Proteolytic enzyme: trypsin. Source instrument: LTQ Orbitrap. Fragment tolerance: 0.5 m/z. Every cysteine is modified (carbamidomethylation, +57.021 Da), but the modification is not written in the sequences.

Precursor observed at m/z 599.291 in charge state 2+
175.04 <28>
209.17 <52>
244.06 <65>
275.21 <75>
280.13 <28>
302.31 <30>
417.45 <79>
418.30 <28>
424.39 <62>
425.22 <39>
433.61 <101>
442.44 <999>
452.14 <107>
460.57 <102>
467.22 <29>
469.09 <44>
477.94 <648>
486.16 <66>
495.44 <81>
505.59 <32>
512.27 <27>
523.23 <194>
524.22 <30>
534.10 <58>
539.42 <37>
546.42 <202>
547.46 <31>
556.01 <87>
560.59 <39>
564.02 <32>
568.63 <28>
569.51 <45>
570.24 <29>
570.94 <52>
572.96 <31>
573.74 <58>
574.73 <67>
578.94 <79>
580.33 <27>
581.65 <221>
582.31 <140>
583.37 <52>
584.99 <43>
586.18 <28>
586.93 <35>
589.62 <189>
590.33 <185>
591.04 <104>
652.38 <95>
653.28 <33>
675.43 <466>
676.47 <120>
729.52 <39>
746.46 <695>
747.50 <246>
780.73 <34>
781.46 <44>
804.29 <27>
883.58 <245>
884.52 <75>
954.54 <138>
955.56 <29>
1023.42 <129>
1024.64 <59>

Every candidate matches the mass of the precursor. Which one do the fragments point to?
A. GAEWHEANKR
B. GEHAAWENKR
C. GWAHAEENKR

C. b and y ions matched to peaks: 7 for A, 8 for B and 17 for C.

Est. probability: 99%
Peak annotations:
m/z 244.06: b2
m/z 417.45: y3
m/z 418.30: y3 M+1
m/z 424.39: a4
m/z 442.44: y7^2
m/z 452.14: b4
m/z 477.94: y8^2
m/z 523.23: b5
m/z 524.22: b5 M+1
m/z 546.42: y4
m/z 547.46: y4 M+1
m/z 590.33: precursor-H2O^2
m/z 652.38: b6
m/z 653.28: b6 M+1
m/z 675.43: y5
m/z 676.47: y5 M+1
m/z 729.52: y6-NH3
m/z 746.46: y6
m/z 747.50: y6 M+1
m/z 781.46: b7
m/z 883.58: y7
m/z 884.52: y7 M+1
m/z 954.54: y8
m/z 955.56: y8 M+1
m/z 1023.42: b9